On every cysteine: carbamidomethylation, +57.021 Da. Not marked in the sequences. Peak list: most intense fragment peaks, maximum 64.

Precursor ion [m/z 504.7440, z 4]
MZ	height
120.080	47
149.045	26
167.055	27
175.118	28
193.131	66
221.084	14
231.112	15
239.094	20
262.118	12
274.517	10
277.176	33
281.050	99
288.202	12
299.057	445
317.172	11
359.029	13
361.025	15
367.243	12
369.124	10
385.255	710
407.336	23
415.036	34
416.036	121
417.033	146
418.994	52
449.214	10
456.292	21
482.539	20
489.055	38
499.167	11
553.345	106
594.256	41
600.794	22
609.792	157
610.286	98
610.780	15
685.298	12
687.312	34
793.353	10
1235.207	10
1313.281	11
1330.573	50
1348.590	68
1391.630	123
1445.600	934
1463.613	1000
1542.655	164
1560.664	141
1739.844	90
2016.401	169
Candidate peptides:
#1 EFFNFLPLSSQDPAPIR + a calcium ion in place of two protons (+37.947 Da) (site open) [0.90]
Organism: Mus musculus | Measured neutral mass: 2014.947 Da
What each peak is: y1 175.12 | y2 288.20 | y3 385.26 | y3^2 193.13 | y4 456.29 | y5 553.35 | y5^2 277.18 | y11^2 609.79 | y15 1739.84 | b5 685.30 | b12 1463.61 | b13 1560.66 | y3-18 367.24 | b12-18 1445.60 | b13-18 1542.66 | internal FN 262.12 | immonium F 120.08

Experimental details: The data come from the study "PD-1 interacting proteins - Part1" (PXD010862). The sample was obtained from Mus musculus. Short-term expanded CD4+ T cells were lysed in n-dodecyl-β-maltoside buffer. Affinity purification was on Strep-Tactin beads with D-biotin elution, then tryptic digestion. Analysis was on an Orbitrap Fusion Lumos using DDA HCD for the spectral library and SWATH-MS for quantification. Digestion was done with trypsin. The instrument in this experiment was Orbitrap Fusion Lumos. Fragment m/z values are singly charged equivalents where a charge could be assigned, and as recorded otherwise.